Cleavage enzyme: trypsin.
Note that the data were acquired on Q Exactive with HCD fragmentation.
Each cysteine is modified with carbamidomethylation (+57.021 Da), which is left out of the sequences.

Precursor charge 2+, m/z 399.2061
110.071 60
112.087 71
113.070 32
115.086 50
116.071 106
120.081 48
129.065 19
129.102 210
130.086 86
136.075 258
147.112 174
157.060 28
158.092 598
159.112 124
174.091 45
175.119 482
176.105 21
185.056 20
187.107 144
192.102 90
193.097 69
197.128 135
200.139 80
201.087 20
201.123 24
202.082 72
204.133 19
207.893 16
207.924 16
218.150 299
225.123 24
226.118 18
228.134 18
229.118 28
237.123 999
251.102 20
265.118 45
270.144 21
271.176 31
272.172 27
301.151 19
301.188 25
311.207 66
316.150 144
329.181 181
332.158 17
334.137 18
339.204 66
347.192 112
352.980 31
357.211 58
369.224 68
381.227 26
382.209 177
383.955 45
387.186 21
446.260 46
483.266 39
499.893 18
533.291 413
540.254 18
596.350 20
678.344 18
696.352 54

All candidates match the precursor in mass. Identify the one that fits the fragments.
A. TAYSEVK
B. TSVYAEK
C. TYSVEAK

Candidate C, TYSVEAK.

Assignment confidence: secure
Peak annotations: 237.123 = a2 | 533.291 = y5 | 218.150 = y2 | 136.075 = imm. Y | 129.102 = y1-H2O | 329.181 = y3-H2O | 147.112 = y1 | 316.150 = internal SVE | 187.107 = internal SV | 159.112 = internal SV-CO | 347.192 = y3 | 130.086 = y1-NH3 | 200.139 = y2-H2O | 696.352 = y6 | 446.260 = y4 | 265.118 = b2 | 229.118 = internal VE | 201.123 = y2-NH3 | 387.186 = internal SVEA | 251.102 = internal YS | 201.087 = internal EA | 678.344 = y6-H2O | 334.137 = b3-H2O